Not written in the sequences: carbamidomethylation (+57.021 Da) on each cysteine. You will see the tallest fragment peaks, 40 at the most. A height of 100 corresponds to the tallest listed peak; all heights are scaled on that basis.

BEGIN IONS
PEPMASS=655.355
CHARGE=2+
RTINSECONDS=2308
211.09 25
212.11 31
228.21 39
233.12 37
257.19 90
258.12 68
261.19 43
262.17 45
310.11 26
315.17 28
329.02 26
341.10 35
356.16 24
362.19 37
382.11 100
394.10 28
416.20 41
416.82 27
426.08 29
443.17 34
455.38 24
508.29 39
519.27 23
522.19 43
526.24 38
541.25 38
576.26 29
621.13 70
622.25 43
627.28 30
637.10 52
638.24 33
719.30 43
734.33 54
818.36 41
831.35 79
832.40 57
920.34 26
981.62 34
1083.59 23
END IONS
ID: GEAAYVTVSALTK
ID confidence: fairly confident
Calculated monoisotopic mass: 1308.6925 Da; Explained intensity: 12%; Cleavages seen: 5 of 12; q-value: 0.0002; Protein match: Exodeoxyribonuclease 7 large subunit (xseA, P54521); Position in protein: 2-14; Residues the ladder does not order: G1-A4, S9-K13
Annotated peaks: y5 (519.27), y6^2+ (310.11), y7 (719.30), y8 (818.36), y9 (981.62), b4 (329.02)

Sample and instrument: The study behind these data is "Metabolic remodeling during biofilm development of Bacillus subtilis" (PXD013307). Sample species: Bacillus subtilis subsp. subtilis NCIB 3610 = ATCC 6051 = DSM 10. Sample details: strain: NCIB 3610; material: pellicle biofilm cells; time: 32 h. The protease used was trypsin. MS/MS fragmentation: HCD. MS2 resolution: low (0.5 m/z tolerance).